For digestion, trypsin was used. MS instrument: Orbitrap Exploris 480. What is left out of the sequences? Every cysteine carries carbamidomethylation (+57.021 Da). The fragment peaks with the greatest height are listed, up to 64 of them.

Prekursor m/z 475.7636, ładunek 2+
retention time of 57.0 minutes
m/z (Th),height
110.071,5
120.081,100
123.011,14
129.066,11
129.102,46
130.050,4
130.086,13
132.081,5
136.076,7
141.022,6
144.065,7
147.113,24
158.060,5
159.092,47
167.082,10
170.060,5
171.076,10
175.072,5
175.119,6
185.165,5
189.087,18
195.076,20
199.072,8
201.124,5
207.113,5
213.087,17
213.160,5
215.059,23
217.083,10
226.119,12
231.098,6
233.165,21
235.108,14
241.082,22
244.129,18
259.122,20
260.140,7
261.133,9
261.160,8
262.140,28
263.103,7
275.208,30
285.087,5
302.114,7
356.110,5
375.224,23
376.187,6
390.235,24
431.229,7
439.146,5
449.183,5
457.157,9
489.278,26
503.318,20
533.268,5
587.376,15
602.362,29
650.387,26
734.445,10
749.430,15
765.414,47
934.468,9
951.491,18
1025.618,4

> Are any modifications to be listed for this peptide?
None to report.

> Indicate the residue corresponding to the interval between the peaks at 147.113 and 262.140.
A residue mass of 115.027, that of aspartate (D), matches the observed gap of 115.027.

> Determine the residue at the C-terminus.
Lysine, K.

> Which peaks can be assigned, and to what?
147.113 -> y1, 262.140 -> y2, 375.224 -> y3, 587.376 -> y5, 734.445 -> y6, 217.083 -> b2, 129.102 -> y1-18, 130.086 -> y1-17, 244.129 -> y2-18, 199.072 -> b2-18, 189.087 -> a2, 120.081 -> Imm-F

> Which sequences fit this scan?
ESFIVIDK - confident, 99%

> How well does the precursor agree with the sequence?
Computed m/z 475.7633, giving +0.6 ppm error.

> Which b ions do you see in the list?
b2.

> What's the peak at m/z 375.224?
m/z 375.224: y3, the last 3 residues (IDK), charge 1+.

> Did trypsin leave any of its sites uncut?
Zero.